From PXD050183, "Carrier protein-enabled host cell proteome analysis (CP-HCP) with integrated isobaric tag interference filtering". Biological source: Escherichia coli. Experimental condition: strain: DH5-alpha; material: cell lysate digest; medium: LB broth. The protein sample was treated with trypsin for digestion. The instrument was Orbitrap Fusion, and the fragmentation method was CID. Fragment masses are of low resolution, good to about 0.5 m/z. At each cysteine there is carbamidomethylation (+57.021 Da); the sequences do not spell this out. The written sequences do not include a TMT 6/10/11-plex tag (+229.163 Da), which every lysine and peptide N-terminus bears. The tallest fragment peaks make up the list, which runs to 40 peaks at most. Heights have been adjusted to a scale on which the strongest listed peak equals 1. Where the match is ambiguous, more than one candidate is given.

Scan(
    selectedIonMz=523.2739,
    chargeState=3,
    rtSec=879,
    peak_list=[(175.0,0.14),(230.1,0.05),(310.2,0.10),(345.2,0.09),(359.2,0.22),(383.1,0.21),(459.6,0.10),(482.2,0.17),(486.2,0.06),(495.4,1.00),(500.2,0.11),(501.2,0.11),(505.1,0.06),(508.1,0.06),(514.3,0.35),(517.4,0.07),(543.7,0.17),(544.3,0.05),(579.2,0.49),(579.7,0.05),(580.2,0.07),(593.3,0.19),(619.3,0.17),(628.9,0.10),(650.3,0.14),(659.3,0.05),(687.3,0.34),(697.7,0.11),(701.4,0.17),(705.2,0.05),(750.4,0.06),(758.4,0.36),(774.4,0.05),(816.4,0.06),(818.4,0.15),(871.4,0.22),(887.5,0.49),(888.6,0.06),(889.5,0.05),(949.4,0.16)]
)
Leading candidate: YADAPAMHVAHR
ID confidence: 0.99
Elemental formula: C66[13C]4H107N20[15N]O18S; Theoretical neutral mass: 1566.7928 Da; Error: +4.5 ppm; Source protein: Formate-dependent phosphoribosylglycinamide formyltransferase (purT, Q8XCJ9); Position in protein: 44-55; Protein's organism: Escherichia coli; Measured neutral mass: 1566.800 Da; Order not shown by the fragments: Y1-D3, P5-A6
Fragment assignments:
175.0 y1
310.2 y5++
383.1 y3
459.6 y8++
482.2 y4
486.2 y9-H2O++
495.4 y9++
517.4 precursor-H2O+++
543.7 b8++ or y10-H2O++
579.2 b3
593.3 b9++
619.3 y5
628.9 b10++
650.3 b4
697.7 b11++
750.4 y6
818.4 b6
949.4 b7